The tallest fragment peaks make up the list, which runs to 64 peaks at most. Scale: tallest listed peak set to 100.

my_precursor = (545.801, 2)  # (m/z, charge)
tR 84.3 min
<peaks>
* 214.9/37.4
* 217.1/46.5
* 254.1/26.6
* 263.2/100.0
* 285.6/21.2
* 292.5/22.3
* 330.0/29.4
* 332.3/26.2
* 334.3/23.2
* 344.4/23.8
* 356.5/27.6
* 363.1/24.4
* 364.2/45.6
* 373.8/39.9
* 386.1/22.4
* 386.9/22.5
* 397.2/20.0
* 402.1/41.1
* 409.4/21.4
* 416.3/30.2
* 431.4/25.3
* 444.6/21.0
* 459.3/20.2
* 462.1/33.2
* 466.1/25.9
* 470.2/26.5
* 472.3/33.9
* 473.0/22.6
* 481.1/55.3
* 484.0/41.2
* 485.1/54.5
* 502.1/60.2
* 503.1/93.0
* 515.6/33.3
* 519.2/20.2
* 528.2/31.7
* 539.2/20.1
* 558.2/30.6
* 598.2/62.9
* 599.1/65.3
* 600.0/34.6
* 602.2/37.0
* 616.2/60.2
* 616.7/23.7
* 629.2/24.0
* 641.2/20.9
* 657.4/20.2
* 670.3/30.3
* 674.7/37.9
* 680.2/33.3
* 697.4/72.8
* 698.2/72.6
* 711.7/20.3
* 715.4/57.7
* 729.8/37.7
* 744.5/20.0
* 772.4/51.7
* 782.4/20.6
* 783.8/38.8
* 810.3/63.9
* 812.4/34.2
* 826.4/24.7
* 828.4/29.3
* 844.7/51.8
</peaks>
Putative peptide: QYGLGPVLML (0.98)
Chemical formula: C51H83N11O13S; Monoisotopic mass: 1089.5893 Da; Matched intensity: 15%; Backbone bonds with an ion: 5 of 9; Observed mass: 1089.587 Da; Order not fixed by the main ion series: Q1-L4, M9-L10
Peaks accounted for:
ion	m/z
y2	263.2
b6	616.2
b7	715.4
b4	462.1
b8	828.4
b3-NH3	332.3
y6	629.2
b5	519.2

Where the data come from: The sample was sourced from Arabidopsis thaliana. Sample details: genotype: DCS6 overexpression (YFP tag); treatment: immunoprecipitation bait DCS6 (YFP tag). Cleaved with trypsin. Instrument = Orbitrap Fusion; fragmentation = HCD. Low-resolution MS/MS; allow 0.5 m/z on fragment masses.